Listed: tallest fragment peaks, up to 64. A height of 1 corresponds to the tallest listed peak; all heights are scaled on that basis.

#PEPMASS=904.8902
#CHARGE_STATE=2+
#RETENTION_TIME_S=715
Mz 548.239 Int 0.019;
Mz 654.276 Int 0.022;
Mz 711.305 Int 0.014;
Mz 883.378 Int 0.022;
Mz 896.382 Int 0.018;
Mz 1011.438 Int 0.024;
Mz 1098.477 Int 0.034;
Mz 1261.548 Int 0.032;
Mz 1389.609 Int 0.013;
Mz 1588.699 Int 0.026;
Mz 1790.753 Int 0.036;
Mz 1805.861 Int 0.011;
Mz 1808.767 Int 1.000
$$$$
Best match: YGQAQYSQTQYSDGGR (0.90)
Modifications: none | Formula: C76H109N23O29 | Calculated monoisotopic mass: 1807.7762 Da | Precursor error: -5.7 ppm | Bond coverage: 7 of 15 | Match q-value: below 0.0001 | Stretches of unproven order: Y1-G2, Q3-A4, T9-Q10, Y11-R16
Annotation: {"1808.767": "precursor", "1098.477": "y10", "1261.548": "y11", "1588.699": "y14", "1011.438": "y9", "883.378": "y8", "654.276": "y6", "548.239": "b5", "896.382": "precursor-NH3++", "711.305": "b6", "1389.609": "y12"}

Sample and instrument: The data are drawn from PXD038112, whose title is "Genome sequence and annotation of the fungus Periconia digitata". Sample from Periconia digitata. Experimental condition: strain: Y3 (CNCM I-4278); material: mycelium. The proteins were cleaved with trypsin. Analysis was carried out on timsTOF Pro.